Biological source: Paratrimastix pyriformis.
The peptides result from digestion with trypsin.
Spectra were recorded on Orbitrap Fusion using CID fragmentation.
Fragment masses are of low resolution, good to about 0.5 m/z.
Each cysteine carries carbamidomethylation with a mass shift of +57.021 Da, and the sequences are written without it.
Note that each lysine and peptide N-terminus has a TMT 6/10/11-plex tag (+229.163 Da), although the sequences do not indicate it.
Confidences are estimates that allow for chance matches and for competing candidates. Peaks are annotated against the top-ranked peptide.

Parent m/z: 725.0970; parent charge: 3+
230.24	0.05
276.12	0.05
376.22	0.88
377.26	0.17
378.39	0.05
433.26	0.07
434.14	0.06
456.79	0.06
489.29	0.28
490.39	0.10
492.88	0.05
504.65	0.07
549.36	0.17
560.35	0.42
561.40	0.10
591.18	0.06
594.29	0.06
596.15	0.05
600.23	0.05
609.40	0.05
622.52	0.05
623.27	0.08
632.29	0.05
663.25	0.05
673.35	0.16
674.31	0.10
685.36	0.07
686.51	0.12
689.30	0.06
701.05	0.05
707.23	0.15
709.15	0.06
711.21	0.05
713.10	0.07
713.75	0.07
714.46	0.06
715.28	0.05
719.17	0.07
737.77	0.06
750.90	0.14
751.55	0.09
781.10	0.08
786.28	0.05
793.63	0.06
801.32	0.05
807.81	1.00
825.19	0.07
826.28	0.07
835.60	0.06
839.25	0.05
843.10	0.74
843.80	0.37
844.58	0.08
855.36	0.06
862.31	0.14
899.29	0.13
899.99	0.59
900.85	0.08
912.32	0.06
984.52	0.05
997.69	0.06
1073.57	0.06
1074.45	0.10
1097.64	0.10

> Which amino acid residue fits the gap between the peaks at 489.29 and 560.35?
The two peaks differ by 71.06; this matches alanine (A), residue mass 71.04.

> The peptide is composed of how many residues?
Its length is 15 residues.

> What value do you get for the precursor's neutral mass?
Taking the proton mass 1.00728 off the m/z and then multiplying by 3 gives 2172.269 Da.

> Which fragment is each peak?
{"y1+": 376.22, "y1+ isotope": 377.26, "y2+": 489.29, "y2+ isotope": 490.39, "b7++": 492.88, "b8++": 549.36, "y3+": 560.35, "y3+ isotope": 561.40, "b9++": 623.27, "y4+": 673.35, "b4+": 685.36, "y10-H2O++": 686.51, "b11++": 750.90, "b12++": 807.81, "b13++": 843.10, "b6+": 855.36, "b14++": 899.99, "b7+": 984.52, "b8+": 1097.64}

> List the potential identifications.
1) NNINVAELFQQIAIK | 0.99

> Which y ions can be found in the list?
y1, y2, y3 and y4.

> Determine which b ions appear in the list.
b4, b6, b7, b8, b9, b11, b12, b13 and b14.

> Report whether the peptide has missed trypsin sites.
None.